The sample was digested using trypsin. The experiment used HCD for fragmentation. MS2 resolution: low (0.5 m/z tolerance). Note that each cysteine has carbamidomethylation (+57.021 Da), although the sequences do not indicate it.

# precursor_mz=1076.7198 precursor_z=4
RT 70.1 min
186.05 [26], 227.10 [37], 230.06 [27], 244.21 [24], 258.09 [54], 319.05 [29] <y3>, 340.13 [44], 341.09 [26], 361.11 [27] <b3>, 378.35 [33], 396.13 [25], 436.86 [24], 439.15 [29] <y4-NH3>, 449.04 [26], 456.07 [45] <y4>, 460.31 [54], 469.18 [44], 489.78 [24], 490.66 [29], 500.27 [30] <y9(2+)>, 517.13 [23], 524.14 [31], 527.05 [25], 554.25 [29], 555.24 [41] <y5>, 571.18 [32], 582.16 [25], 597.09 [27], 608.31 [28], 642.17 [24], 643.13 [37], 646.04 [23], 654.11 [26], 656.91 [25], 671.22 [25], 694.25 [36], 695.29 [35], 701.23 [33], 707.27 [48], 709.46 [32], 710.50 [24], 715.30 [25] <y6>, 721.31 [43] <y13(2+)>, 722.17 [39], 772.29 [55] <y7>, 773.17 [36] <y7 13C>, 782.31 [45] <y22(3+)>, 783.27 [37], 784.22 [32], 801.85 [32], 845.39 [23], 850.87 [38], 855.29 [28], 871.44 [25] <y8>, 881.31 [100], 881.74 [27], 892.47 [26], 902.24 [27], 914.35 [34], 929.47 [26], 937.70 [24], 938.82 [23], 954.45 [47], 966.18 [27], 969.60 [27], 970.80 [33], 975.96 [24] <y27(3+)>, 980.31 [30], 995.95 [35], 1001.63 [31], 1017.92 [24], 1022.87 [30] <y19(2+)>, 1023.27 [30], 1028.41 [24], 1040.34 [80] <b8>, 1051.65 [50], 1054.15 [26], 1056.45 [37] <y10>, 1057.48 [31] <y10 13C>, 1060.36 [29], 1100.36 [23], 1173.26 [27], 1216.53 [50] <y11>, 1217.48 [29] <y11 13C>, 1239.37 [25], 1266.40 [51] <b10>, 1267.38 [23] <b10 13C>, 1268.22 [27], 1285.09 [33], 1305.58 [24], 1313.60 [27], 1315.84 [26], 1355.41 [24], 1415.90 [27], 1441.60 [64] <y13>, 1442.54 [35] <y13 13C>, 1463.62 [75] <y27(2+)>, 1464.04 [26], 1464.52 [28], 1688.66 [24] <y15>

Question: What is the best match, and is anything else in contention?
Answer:
* ISCQFM[+15.9949]PCPELPPNCIEAVVAADSCPQCGQVGCVHSGR: confident

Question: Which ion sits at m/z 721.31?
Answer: m/z 721.31 represents y13(2+), namely the last 13 residues (PQCGQVGCVHSGR), charge 2+.